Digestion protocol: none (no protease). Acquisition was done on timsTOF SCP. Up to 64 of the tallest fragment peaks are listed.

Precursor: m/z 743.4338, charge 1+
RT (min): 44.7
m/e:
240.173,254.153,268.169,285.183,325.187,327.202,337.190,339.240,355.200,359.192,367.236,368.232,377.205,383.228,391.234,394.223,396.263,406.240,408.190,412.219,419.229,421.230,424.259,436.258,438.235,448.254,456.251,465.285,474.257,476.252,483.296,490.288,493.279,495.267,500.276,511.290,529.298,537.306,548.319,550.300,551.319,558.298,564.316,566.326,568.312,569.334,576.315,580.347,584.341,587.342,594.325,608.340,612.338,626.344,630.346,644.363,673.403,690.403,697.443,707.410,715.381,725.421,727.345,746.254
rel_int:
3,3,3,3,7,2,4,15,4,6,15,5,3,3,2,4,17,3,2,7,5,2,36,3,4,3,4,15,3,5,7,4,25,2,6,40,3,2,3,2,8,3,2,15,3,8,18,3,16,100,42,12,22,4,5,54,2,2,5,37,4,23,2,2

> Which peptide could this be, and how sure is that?
1) VGPLGSTI: confident, 99%

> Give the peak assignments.
254.153 [b3]; 268.169 [internal GPL]; 325.187 [internal GPLG]; 339.240 [a4]; 355.200 [internal PLGS]; 359.192 [y4-H2O]; 367.236 [b4]; 377.205 [y4]; 396.263 [a5]; 424.259 [b5]; 456.251 [internal PLGST]; 483.296 [a6]; 490.288 [y5]; 493.279 [b6-H2O]; 511.290 [b6]; 569.334 [y6-H2O]; 584.341 [a7]; 587.342 [y6]; 594.325 [b7-H2O]; 612.338 [b7]; 644.363 [y7]; 725.421 [prec-H2O]

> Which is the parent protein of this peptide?
DAZ-associated protein 2 (DAZAP2, Q15038), residues 80 to 87.

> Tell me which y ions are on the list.
y4, y5, y6 and y7.

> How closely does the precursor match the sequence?
The calculated m/z equals 743.4298; accordingly, the error equals +5.4 ppm.

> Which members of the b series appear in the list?
b3, b4, b5, b6 and b7.